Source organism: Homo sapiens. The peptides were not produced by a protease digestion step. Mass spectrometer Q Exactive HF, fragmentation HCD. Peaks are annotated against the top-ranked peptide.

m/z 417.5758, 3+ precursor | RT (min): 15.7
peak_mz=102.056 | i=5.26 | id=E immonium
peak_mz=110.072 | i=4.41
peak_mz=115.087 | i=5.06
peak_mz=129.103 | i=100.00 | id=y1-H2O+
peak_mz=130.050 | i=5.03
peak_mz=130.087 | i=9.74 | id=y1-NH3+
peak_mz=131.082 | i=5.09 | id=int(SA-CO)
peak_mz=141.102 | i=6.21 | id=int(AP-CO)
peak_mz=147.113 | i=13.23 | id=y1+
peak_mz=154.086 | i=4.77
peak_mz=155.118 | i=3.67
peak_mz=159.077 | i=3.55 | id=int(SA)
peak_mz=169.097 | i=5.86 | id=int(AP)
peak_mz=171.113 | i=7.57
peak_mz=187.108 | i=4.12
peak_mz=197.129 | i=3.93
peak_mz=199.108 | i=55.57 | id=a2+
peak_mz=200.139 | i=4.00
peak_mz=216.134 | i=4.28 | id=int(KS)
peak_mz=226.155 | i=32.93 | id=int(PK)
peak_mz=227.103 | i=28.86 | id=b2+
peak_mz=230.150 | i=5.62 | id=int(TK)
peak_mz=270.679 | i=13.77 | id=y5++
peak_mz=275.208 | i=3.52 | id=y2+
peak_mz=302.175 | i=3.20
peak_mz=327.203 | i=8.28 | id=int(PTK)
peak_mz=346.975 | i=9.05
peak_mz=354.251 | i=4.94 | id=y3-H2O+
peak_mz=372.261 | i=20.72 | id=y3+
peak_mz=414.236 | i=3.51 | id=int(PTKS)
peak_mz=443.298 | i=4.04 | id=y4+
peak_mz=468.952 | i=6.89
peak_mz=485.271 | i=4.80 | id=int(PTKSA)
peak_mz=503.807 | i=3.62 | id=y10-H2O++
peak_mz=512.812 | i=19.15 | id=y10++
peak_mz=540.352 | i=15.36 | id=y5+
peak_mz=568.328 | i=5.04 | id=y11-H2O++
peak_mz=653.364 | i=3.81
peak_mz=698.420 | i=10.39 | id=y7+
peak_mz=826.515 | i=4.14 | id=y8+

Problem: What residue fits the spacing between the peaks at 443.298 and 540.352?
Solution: Here the gap is 97.054, a match for proline (P) with its residue mass of 97.053.

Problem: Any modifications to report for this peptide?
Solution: No reportable modification.

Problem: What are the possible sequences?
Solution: PEPTKSAPAPKK, 99%

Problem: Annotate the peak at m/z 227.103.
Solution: m/z 227.103 is due to b2+, that is, the first 2 residues (PE), charge 1+.

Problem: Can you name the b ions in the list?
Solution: b2.